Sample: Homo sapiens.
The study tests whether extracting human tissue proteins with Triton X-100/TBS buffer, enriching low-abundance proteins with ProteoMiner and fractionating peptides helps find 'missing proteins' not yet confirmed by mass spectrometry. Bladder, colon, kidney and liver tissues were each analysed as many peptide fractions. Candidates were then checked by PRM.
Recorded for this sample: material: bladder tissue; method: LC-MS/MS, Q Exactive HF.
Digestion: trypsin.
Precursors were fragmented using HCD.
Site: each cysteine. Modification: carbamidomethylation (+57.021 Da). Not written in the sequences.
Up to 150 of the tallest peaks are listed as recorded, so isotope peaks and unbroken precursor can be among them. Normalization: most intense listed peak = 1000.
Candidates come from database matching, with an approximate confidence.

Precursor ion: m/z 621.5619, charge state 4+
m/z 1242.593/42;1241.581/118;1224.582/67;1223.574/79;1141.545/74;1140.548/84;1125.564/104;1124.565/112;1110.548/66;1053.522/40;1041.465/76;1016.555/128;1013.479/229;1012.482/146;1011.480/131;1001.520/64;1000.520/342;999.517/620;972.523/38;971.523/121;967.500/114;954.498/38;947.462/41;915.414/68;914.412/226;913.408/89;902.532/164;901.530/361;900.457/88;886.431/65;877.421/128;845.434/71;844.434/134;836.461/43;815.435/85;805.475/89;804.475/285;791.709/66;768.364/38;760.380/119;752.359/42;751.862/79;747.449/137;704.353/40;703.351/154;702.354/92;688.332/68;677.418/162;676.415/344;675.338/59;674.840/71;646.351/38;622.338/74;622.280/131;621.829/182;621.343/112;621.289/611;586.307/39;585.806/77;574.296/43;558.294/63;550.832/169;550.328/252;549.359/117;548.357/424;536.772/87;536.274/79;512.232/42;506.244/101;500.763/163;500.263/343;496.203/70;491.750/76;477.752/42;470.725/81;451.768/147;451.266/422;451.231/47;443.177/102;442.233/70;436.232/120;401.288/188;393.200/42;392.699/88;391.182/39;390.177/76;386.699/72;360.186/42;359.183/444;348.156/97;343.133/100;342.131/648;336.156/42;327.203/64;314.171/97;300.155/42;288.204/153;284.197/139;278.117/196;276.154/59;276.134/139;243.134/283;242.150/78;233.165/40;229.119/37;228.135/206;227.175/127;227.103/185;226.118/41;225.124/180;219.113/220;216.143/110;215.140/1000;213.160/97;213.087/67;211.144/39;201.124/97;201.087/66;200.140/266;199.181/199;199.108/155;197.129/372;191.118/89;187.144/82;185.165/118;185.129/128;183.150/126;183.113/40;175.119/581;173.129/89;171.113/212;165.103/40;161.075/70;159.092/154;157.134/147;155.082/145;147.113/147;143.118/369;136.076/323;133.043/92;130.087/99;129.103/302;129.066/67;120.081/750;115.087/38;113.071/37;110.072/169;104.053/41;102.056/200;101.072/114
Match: GLTM[Oxidation]LDHEQVTPEDPGAQFLIR (firm, 99%)
Modified residues: oxidation on M4; Molecular formula: C108H171N29O36S; Precursor error: +0.9 ppm; Explained intensity: 36%; Bonds covered: 14 of 21; Protein: SUMO-activating enzyme subunit 1 (SAE1, Q9UBE0); Location: 62-83; Measured neutral mass: 2482.218 Da
Explained peaks:
101.07 Q immonium
102.06 E immonium
104.05 M immonium
110.07 H immonium
120.08 F immonium
143.12 a(2)
171.11 b(2)
175.12 y(1)
226.12 int(PGA)
288.20 y(2)
342.13 int(PED)
343.13 int(PED) 13C
401.29 y(3)
443.18 int(TPED)
451.27 y(8)^2
451.77 y(8)^2 13C
496.20 int(PEDPG)
500.26 y(9)-17^2
500.76 y(9)-17^2 13C
512.23 b(9)-18^2
548.36 y(4)
549.36 y(4) 13C
676.42 y(5)
677.42 y(5) 13C
747.45 y(6)
804.48 y(7)
805.48 y(7) 13C
901.53 y(8)
902.53 y(8) 13C
913.41 b(8)
1013.48 a(9)
1016.56 y(9)
1041.47 b(9)
1140.55 b(10)
1141.55 b(10) 13C
1223.57 b(11)-18
1224.58 b(11)-18 13C
1241.58 b(11)
1242.59 b(11) 13C